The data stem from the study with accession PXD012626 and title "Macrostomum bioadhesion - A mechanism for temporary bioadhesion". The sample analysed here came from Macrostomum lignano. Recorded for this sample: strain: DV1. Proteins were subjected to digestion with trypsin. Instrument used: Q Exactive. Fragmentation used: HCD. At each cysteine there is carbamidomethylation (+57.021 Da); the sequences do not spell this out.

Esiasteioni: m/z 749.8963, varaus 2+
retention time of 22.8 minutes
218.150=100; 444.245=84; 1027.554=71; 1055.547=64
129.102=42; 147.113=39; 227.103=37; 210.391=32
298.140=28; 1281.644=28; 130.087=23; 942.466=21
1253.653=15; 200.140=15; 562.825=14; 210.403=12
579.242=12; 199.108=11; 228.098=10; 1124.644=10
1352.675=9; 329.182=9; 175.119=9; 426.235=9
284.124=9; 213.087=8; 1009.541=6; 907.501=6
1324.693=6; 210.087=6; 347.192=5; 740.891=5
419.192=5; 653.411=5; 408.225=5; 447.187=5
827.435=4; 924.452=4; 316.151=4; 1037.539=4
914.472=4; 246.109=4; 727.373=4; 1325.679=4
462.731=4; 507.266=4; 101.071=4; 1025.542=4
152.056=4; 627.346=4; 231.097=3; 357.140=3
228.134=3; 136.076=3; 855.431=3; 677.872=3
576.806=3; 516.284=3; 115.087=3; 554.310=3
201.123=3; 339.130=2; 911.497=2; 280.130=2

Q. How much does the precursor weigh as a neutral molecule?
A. 1497.778 Da [(m/z − 1.00728) × 2].

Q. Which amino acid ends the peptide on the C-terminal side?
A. It is lysine (K).

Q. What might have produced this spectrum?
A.
1. GSTEPVRGASIPEAK (99%)

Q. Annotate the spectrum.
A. 129.102 y1-H2O | 130.087 y1-NH3 | 147.113 y1 | 199.108 int EP-CO | 200.140 y2-H2O | 201.123 y2-NH3 | 213.087 int TE-H2O | 218.150 y2 | 227.103 int EP | 228.098 b3-H2O | 231.097 int TE | 246.109 b3 | 280.130 int PEA-H2O | 298.140 int PEA | 329.182 y3-H2O | 347.192 y3 | 357.140 b4-H2O | 426.235 y4-H2O | 444.245 y4 | 462.731 b10-H2O++ | 554.310 y11-NH3++ | 562.825 y11++ | 576.806 b12++ | 627.346 y12++ | 677.872 y13++ | 727.373 b7 | 740.891 precursor-H2O++ | 827.435 a9 | 855.431 b9 | 911.497 y9-NH3 | 914.472 a10 | 924.452 b10-H2O | 942.466 b10 | 1027.554 a11 | 1037.539 b11-H2O | 1055.547 b11 | 1124.644 y11 | 1253.653 a13 | 1281.644 b13 | 1324.693 a14 | 1352.675 b14

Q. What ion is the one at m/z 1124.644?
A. The m/z 1124.644 peak is y11, meaning the last 11 residues (PVRGASIPEAK), charge 1+.

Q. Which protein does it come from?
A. protein disulfide-isomerase (BOX15_Mlig030607g1, A0A267EG43), residues 430 to 444 (not unique: other genes encoding it, 2).

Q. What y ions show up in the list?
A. y1, y2, y3, y4, y11, y12 and y13.

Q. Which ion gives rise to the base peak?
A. m/z 218.150, ion y2, the last 2 residues (AK), charge 1+.